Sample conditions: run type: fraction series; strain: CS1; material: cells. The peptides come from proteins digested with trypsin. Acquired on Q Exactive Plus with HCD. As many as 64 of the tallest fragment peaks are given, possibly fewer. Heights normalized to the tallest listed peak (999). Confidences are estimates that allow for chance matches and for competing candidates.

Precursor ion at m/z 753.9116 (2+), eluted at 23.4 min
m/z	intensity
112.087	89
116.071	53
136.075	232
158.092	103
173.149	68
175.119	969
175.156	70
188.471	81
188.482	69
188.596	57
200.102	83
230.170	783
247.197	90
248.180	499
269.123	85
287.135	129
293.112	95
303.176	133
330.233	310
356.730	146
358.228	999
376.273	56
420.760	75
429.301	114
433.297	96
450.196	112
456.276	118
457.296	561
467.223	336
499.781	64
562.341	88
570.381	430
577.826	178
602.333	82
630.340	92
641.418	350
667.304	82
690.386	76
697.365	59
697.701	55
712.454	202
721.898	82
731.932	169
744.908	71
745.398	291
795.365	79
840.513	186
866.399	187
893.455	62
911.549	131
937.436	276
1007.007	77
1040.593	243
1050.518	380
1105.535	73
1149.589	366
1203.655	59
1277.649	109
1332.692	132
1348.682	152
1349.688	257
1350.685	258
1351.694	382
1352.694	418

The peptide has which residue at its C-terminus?
R, that is, arginine.

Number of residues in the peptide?
It has 11 residues.

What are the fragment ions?
175.119  y(1)
467.223  y(3)
667.304  y(5)
795.365  y(6)
866.399  y(7)
937.436  y(8)
1050.518  y(9)
1149.589  y(10)
358.228  b(1)
457.296  b(2)
570.381  b(3)
641.418  b(4)
712.454  b(5)
840.513  b(6)
911.549  b(7)
1040.593  b(8)
1203.655  b(9)
1332.692  b(10)
158.092  y(1)-NH3
287.135  y(2)-NH3
450.196  y(3)-NH3
330.233  a(1)
429.301  a(2)
744.908  precursor-H2O^2+
745.398  precursor-NH3^2+
200.102  int. AQ
293.112  int. EY
112.087  imm R-NH3
136.075  imm Y
230.170  whole tag

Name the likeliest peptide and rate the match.
(+229.16)-QVLAAQAEYER
Conf.: high, 99%